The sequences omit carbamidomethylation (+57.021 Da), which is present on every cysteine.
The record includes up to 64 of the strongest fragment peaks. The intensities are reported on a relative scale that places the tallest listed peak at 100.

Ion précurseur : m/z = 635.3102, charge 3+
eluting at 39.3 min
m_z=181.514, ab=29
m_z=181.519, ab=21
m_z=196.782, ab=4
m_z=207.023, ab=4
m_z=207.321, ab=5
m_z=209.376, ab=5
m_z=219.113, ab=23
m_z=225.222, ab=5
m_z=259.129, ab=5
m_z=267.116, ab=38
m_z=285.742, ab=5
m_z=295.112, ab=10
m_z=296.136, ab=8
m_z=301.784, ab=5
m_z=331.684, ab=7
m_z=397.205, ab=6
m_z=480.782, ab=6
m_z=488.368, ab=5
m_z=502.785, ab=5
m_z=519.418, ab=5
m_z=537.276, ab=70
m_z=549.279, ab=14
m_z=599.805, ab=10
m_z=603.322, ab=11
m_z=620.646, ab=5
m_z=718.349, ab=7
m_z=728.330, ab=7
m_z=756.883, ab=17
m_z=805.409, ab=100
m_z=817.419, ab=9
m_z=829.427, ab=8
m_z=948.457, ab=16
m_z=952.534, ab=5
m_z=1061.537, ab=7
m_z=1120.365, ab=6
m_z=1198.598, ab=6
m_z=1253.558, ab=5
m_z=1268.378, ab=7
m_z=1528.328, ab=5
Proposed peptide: YMPGVSAHIMVDNVNTR
Probability correct: 0.99
Alternative assignments: none
Modifications: none; Elemental formula: C81H130N24O25S2; Monoisotopic mass: 1902.9080 Da; Precursor mass error: +0.4 ppm; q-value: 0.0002
Assignments: 267.116 [a2] | 295.112 [b2] | 296.136 [int. SAH] | 537.276 [y15 3+] | 549.279 [int. PGVSAH] | 599.805 [y10 2+] | 603.322 [y5] | 718.349 [y6] | 756.883 [y14 2+] | 805.409 [y15 2+] | 817.419 [y7] | 948.457 [y8] | 1061.537 [y9] | 1198.598 [y10]

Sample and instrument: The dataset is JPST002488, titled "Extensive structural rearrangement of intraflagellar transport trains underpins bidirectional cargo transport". Species sampled: Chlamydomonas reinhardtii. Sample conditions: strain: CC-4422 (dhc1b-3, mt+); genotype: dhc1b-3 temperature-sensitive dynein-2 heavy chain mutant; material: cilia; treatment: 34 °C for 10 hours, in situ DSSO cross-linking; medium: Tris-acetate-phosphate (TAP); extract: DSSO cross-linked peptides, size exclusion chromatography fraction; fraction: SEC C4. For digestion, trypsin was used. Acquisition was done on Orbitrap Eclipse.